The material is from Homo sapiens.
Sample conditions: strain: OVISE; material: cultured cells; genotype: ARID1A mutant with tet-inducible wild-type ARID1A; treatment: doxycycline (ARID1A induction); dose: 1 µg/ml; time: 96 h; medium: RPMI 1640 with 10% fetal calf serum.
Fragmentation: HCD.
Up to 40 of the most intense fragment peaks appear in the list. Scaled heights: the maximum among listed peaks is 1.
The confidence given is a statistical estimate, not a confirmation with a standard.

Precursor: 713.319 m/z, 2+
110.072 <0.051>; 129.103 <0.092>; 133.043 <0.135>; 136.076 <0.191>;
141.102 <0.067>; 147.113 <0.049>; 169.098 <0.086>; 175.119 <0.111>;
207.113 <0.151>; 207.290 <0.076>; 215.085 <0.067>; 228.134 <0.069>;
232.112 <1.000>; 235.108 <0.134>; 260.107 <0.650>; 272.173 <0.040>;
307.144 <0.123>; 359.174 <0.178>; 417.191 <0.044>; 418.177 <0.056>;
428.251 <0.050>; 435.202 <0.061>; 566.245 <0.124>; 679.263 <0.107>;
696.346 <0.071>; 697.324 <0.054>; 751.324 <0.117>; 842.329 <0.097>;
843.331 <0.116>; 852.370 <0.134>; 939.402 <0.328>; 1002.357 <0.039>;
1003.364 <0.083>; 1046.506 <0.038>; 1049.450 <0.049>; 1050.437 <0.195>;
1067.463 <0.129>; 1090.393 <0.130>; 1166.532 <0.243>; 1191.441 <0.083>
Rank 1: C(+57.02)VVQSTGQMQC(+57.02)K
Estimated probability: 99%
Modified residues: carbamidomethylation on C1 and carbamidomethylation on C11 | Theoretical neutral mass: 1424.6210 Da | Order not fixed by the main ion series: C1-V2, G7-Q8
Fragment ions:
ion	m/z
y1-H2O	129.10
a1	133.04
y1	147.11
internal VQ	228.13
a2	232.11
b2	260.11
y2	307.14
b3	359.17
y3-H2O	417.19
y3-NH3	418.18
y3	435.20
y4	566.25
y6	751.32
y7	852.37
y8	939.40
y9-H2O	1049.45
y9-NH3	1050.44
y9	1067.46
y10	1166.53